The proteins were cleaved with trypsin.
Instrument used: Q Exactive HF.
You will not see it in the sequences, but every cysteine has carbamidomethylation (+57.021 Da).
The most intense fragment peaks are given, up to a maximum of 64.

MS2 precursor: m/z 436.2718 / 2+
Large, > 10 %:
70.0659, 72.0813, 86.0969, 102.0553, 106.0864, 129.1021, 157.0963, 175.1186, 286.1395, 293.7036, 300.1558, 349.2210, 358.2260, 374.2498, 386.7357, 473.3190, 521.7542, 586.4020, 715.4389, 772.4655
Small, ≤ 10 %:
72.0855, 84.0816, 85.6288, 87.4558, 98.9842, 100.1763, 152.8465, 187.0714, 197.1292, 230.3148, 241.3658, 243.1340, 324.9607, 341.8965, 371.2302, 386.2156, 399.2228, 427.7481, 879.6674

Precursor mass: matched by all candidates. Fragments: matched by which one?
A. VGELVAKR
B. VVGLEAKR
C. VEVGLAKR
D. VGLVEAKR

Best fit: A
For the b and y ions, the match counts are 12 for A, 5 for B, 5 for C and 8 for D.

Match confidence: secure, 99%
Explained peaks: 72.0813 imm V, 84.0816 imm K-NH3, 86.0969 imm L/I, 102.0553 imm E, 129.1021 a2+, 157.0963 b2+, 175.1186 y1+, 187.0714 int. GE, 243.1340 int. EL, 286.1395 b3+, 293.7036 y5++, 300.1558 int. GEL, 358.2260 y6++, 371.2302 a4+, 374.2498 y3+, 386.7357 y7++, 399.2228 b4+, 473.3190 y4+, 586.4020 y5+, 715.4389 y6+, 772.4655 y7+